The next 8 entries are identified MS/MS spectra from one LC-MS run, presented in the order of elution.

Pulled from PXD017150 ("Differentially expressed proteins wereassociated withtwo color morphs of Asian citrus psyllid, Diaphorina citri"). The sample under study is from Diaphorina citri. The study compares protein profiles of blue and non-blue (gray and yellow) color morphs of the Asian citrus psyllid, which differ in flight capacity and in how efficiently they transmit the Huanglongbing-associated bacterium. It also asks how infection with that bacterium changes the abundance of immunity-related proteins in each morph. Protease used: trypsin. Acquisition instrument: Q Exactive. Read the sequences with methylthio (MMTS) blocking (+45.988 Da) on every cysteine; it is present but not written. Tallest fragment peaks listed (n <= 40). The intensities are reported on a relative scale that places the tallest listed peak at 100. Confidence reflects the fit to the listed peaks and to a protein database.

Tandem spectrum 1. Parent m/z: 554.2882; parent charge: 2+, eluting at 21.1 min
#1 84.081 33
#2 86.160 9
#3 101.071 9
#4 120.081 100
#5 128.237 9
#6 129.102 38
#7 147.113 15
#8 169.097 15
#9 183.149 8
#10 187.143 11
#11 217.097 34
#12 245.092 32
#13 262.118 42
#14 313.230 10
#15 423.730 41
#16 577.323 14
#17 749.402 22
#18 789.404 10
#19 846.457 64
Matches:
  FNPATETVTK, 0.90
Chemical formula: C49H78N12O17 | Calculated mass: 1106.5608 Da | Precursor mass error: +1.0 ppm | Species: Diaphorina citri | Observed mass: 1106.562 Da
Ions assigned:
#1 84.081 33 imm. K-NH3
#2 86.160 9 unassigned
#3 101.071 9 unassigned
#4 120.081 100 imm. F
#5 128.237 9 unassigned
#6 129.102 38 y1-H2O
#7 147.113 15 y1
#8 169.097 15 PA internal
#9 183.149 8 unassigned
#10 187.143 11 unassigned
#11 217.097 34 unassigned
#12 245.092 32 b2-NH3
#13 262.118 42 b2
#14 313.230 10 unassigned
#15 423.730 41 y8++
#16 577.323 14 y5
#17 749.402 22 y7
#18 789.404 10 unassigned
#19 846.457 64 y8

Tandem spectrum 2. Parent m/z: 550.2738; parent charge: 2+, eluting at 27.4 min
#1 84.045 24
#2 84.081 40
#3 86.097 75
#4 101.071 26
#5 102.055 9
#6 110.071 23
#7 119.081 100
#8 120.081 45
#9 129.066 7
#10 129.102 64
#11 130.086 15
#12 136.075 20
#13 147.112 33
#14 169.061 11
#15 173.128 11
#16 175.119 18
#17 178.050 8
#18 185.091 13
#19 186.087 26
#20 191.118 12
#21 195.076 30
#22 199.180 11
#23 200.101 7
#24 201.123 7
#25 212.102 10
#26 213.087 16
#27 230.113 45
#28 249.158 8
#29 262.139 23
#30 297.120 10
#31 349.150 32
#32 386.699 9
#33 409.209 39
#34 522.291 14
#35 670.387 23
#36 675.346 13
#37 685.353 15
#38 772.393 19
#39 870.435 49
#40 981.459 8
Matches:
  TQGQYIFDK, 0.99
Chemical formula: C50H74N12O16 | Calculated mass: 1098.5346 Da | Precursor mass error: -1.4 ppm | Species: Diaphorina citri | Observed mass: 1098.533 Da
Ions assigned:
#1 84.045 24 imm. Q-NH3
#2 84.081 40 imm. K-NH3
#3 86.097 75 imm. L/I
#4 101.071 26 imm. Q
#5 102.055 9 unassigned
#6 110.071 23 unassigned
#7 119.081 100 unassigned
#8 120.081 45 imm. F
#9 129.066 7 unassigned
#10 129.102 64 y1-H2O
#11 130.086 15 y1-NH3
#12 136.075 20 imm. Y
#13 147.112 33 y1
#14 169.061 11 unassigned
#15 173.128 11 unassigned
#16 175.119 18 unassigned
#17 178.050 8 unassigned
#18 185.091 13 unassigned
#19 186.087 26 QG internal
#20 191.118 12 unassigned
#21 195.076 30 unassigned
#22 199.180 11 unassigned
#23 200.101 7 unassigned
#24 201.123 7 unassigned
#25 212.102 10 b2-H2O
#26 213.087 16 b2-NH3
#27 230.113 45 b2
#28 249.158 8 unassigned
#29 262.139 23 y2
#30 297.120 10 unassigned
#31 349.150 32 GQY internal
#32 386.699 9 unassigned
#33 409.209 39 y3
#34 522.291 14 y4
#35 670.387 23 unassigned
#36 675.346 13 unassigned
#37 685.353 15 y5
#38 772.393 19 unassigned
#39 870.435 49 y7
#40 981.459 8 y8-NH3

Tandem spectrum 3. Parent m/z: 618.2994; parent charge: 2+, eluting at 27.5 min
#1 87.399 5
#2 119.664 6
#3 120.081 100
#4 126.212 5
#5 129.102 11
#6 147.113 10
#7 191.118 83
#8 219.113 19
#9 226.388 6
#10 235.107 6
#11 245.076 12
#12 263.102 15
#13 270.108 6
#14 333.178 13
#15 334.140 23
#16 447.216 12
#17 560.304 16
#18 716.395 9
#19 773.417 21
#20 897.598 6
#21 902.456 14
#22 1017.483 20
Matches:
  AFDEGGVINGEK, 0.99
Chemical formula: C53H82N14O20 | Calculated mass: 1234.5830 Da | Precursor mass error: +1.0 ppm | Species: Diaphorina citri | Observed mass: 1234.584 Da
Ions assigned:
#1 87.399 5 unassigned
#2 119.664 6 unassigned
#3 120.081 100 imm. F
#4 126.212 5 unassigned
#5 129.102 11 y1-H2O
#6 147.113 10 y1
#7 191.118 83 a2
#8 219.113 19 b2
#9 226.388 6 unassigned
#10 235.107 6 FD-CO internal
#11 245.076 12 DE internal
#12 263.102 15 FD internal
#13 270.108 6 unassigned
#14 333.178 13 y3
#15 334.140 23 b3
#16 447.216 12 y4
#17 560.304 16 y5
#18 716.395 9 y7
#19 773.417 21 y8
#20 897.598 6 unassigned
#21 902.456 14 y9
#22 1017.483 20 y10

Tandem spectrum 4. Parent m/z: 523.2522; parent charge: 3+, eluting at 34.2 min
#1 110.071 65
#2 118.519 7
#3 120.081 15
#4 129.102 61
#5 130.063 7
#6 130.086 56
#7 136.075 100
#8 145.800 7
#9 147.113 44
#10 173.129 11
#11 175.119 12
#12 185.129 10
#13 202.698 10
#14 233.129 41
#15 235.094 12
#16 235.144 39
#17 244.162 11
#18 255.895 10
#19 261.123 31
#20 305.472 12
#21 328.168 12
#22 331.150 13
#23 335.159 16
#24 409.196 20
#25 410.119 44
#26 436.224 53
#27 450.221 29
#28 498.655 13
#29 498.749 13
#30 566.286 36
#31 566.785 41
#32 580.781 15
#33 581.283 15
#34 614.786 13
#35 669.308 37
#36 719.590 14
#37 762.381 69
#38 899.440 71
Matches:
  YVLRDDHPYCIK, 0.90
Chemical formula: C70H106N18O19S2 | Calculated mass: 1566.7323 Da | Precursor mass error: +1.6 ppm | Species: Diaphorina citri | Observed mass: 1566.735 Da
Ions assigned:
#1 110.071 65 imm. H
#2 118.519 7 unassigned
#3 120.081 15 unassigned
#4 129.102 61 y1-H2O
#5 130.063 7 unassigned
#6 130.086 56 y1-NH3
#7 136.075 100 imm. Y
#8 145.800 7 unassigned
#9 147.113 44 y1
#10 173.129 11 unassigned
#11 175.119 12 unassigned
#12 185.129 10 unassigned
#13 202.698 10 unassigned
#14 233.129 41 PY-CO internal
#15 235.094 12 unassigned
#16 235.144 39 a2
#17 244.162 11 unassigned
#18 255.895 10 unassigned
#19 261.123 31 PY internal
#20 305.472 12 unassigned
#21 328.168 12 unassigned
#22 331.150 13 unassigned
#23 335.159 16 y5++
#24 409.196 20 y3
#25 410.119 44 PYC internal
#26 436.224 53 unassigned
#27 450.221 29 b7++
#28 498.655 13 unassigned
#29 498.749 13 b8++
#30 566.286 36 unassigned
#31 566.785 41 unassigned
#32 580.781 15 unassigned
#33 581.283 15 unassigned
#34 614.786 13 unassigned
#35 669.308 37 y5
#36 719.590 14 unassigned
#37 762.381 69 b6
#38 899.440 71 b7

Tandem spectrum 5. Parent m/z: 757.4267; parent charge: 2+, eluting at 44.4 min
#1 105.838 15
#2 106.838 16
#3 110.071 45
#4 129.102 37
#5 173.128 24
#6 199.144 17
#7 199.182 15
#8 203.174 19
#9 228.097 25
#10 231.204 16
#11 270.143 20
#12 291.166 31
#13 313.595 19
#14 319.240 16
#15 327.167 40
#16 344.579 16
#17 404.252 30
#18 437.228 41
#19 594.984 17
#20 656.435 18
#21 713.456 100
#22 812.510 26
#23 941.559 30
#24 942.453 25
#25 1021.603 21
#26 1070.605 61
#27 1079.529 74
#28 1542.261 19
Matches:
  VGSTVEEVPIVIGSK, 0.90
Chemical formula: C67H116N16O23 | Calculated mass: 1512.8399 Da | Precursor mass error: -0.7 ppm | Species: Diaphorina citri | Observed mass: 1512.839 Da
Ions assigned:
#1 105.838 15 unassigned
#2 106.838 16 unassigned
#3 110.071 45 unassigned
#4 129.102 37 a2
#5 173.128 24 unassigned
#6 199.144 17 unassigned
#7 199.182 15 unassigned
#8 203.174 19 unassigned
#9 228.097 25 unassigned
#10 231.204 16 unassigned
#11 270.143 20 unassigned
#12 291.166 31 y3
#13 313.595 19 unassigned
#14 319.240 16 unassigned
#15 327.167 40 b4-H2O
#16 344.579 16 unassigned
#17 404.252 30 y4
#18 437.228 41 unassigned
#19 594.984 17 unassigned
#20 656.435 18 unassigned
#21 713.456 100 y7
#22 812.510 26 y8
#23 941.559 30 y9
#24 942.453 25 unassigned
#25 1021.603 21 unassigned
#26 1070.605 61 y10
#27 1079.529 74 unassigned
#28 1542.261 19 unassigned

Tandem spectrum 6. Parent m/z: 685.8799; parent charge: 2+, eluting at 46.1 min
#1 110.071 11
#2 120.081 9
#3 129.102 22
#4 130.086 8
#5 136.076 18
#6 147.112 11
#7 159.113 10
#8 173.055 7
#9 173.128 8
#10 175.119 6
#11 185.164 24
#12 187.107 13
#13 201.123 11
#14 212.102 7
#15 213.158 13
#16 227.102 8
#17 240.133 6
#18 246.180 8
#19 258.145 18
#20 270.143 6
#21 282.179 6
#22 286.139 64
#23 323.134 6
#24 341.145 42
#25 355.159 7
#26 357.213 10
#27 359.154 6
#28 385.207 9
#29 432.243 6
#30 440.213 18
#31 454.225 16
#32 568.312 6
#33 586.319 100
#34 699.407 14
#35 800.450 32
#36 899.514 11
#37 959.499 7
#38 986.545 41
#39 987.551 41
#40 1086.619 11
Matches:
  GDIVSVTLPGGEVK, 0.99
Chemical formula: C60H103N15O21 | Calculated mass: 1369.7453 Da | Precursor mass error: -0.0 ppm | Species: Diaphorina citri | Observed mass: 1369.745 Da
Ions assigned:
#1 110.071 11 unassigned
#2 120.081 9 unassigned
#3 129.102 22 y1-H2O
#4 130.086 8 y1-NH3
#5 136.076 18 unassigned
#6 147.112 11 y1
#7 159.113 10 VS-CO internal
#8 173.055 7 b2
#9 173.128 8 VT-CO internal
#10 175.119 6 unassigned
#11 185.164 24 IV-CO internal
#12 187.107 13 VS internal
#13 201.123 11 VT internal
#14 212.102 7 PGG internal
#15 213.158 13 IV internal
#16 227.102 8 unassigned
#17 240.133 6 unassigned
#18 246.180 8 y2
#19 258.145 18 a3
#20 270.143 6 unassigned
#21 282.179 6 unassigned
#22 286.139 64 b3
#23 323.134 6 unassigned
#24 341.145 42 PGGE internal
#25 355.159 7 unassigned
#26 357.213 10 y3-H2O
#27 359.154 6 unassigned
#28 385.207 9 b4
#29 432.243 6 y4
#30 440.213 18 PGGEV internal
#31 454.225 16 b5-H2O
#32 568.312 6 y6-H2O
#33 586.319 100 y6
#34 699.407 14 y7
#35 800.450 32 y8
#36 899.514 11 y9
#37 959.499 7 unassigned
#38 986.545 41 y10
#39 987.551 41 y10 iso1
#40 1086.619 11 unassigned

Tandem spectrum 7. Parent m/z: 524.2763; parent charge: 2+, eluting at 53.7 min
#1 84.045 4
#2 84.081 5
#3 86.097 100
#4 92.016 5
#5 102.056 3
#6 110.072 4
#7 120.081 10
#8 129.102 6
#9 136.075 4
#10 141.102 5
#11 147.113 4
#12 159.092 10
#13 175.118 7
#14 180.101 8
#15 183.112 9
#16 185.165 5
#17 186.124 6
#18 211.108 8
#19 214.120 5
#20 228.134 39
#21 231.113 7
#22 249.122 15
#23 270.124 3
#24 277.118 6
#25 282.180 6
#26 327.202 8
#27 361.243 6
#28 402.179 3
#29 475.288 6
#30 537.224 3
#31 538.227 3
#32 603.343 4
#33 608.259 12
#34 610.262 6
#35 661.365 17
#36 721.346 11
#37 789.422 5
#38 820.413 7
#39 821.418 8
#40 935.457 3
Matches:
  LNVLANVCR, 0.99
Chemical formula: C43H78N14O12S2 | Calculated mass: 1046.5365 Da | Precursor mass error: +1.5 ppm | Observed mass: 1046.538 Da
Ions assigned:
#1 84.045 4 unassigned
#2 84.081 5 unassigned
#3 86.097 100 imm. L/I
#4 92.016 5 unassigned
#5 102.056 3 unassigned
#6 110.072 4 unassigned
#7 120.081 10 unassigned
#8 129.102 6 unassigned
#9 136.075 4 unassigned
#10 141.102 5 unassigned
#11 147.113 4 unassigned
#12 159.092 10 unassigned
#13 175.118 7 y1
#14 180.101 8 unassigned
#15 183.112 9 unassigned
#16 185.165 5 unassigned
#17 186.124 6 NV-CO internal
#18 211.108 8 b2-NH3
#19 214.120 5 NV internal
#20 228.134 39 b2
#21 231.113 7 unassigned
#22 249.122 15 unassigned
#23 270.124 3 unassigned
#24 277.118 6 unassigned
#25 282.180 6 unassigned
#26 327.202 8 b3
#27 361.243 6 unassigned
#28 402.179 3 unassigned
#29 475.288 6 unassigned
#30 537.224 3 y4
#31 538.227 3 unassigned
#32 603.343 4 unassigned
#33 608.259 12 y5
#34 610.262 6 unassigned
#35 661.365 17 unassigned
#36 721.346 11 y6
#37 789.422 5 unassigned
#38 820.413 7 y7
#39 821.418 8 unassigned
#40 935.457 3 unassigned

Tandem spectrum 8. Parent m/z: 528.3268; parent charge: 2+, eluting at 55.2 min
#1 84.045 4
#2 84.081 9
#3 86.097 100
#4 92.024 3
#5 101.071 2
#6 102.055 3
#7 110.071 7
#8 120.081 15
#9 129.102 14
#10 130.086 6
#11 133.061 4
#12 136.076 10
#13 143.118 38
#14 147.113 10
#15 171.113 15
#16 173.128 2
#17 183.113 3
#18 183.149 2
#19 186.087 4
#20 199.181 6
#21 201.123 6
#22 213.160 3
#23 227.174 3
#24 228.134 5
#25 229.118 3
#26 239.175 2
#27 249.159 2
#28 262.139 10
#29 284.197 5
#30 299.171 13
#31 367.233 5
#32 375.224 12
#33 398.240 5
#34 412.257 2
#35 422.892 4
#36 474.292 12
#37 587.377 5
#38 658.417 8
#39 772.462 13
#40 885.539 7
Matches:
  GLLNAIVLDK, 0.99
Chemical formula: C48H86N12O14 | Calculated mass: 1054.6386 Da | Precursor mass error: +0.4 ppm | Species: Diaphorina citri | Observed mass: 1054.639 Da
Ions assigned:
#1 84.045 4 unassigned
#2 84.081 9 imm. K-NH3
#3 86.097 100 imm. L/I
#4 92.024 3 unassigned
#5 101.071 2 unassigned
#6 102.055 3 unassigned
#7 110.071 7 unassigned
#8 120.081 15 unassigned
#9 129.102 14 y1-H2O
#10 130.086 6 y1-NH3
#11 133.061 4 unassigned
#12 136.076 10 unassigned
#13 143.118 38 a2
#14 147.113 10 y1
#15 171.113 15 b2
#16 173.128 2 unassigned
#17 183.113 3 unassigned
#18 183.149 2 unassigned
#19 186.087 4 NA internal
#20 199.181 6 LL-CO internal
#21 201.123 6 LD-CO internal
#22 213.160 3 IV internal
#23 227.174 3 LL internal
#24 228.134 5 LN internal
#25 229.118 3 LD internal
#26 239.175 2 unassigned
#27 249.159 2 unassigned
#28 262.139 10 y2
#29 284.197 5 b3
#30 299.171 13 LNA internal
#31 367.233 5 unassigned
#32 375.224 12 y3
#33 398.240 5 b4
#34 412.257 2 LLNA internal
#35 422.892 4 unassigned
#36 474.292 12 y4
#37 587.377 5 y5
#38 658.417 8 y6
#39 772.462 13 y7
#40 885.539 7 y8